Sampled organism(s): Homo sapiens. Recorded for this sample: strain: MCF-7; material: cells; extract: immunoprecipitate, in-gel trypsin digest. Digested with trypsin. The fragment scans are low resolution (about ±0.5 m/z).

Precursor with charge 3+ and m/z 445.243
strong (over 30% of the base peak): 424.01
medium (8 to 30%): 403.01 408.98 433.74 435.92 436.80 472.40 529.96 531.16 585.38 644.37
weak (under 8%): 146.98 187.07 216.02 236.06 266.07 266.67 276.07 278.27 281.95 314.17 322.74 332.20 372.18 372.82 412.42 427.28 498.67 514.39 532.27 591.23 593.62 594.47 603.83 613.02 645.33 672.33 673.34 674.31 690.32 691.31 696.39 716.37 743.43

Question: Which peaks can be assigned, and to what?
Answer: {"332.20": "y3+", "644.37": "y6+", "322.74": "y6++", "372.18": "y7++", "472.40": "y9++", "529.96": "y10++", "591.23": "b5+", "690.32": "b6+", "672.33": "b6-H2O+", "645.33": "y6+ isotope", "691.31": "b6+ isotope"}

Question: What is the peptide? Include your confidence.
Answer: M(ox)QDTVVLAQGKK (99%)

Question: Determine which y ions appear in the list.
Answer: y3, y6, y7, y9 and y10.

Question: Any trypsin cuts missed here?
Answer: Total missed: 1 (after K11).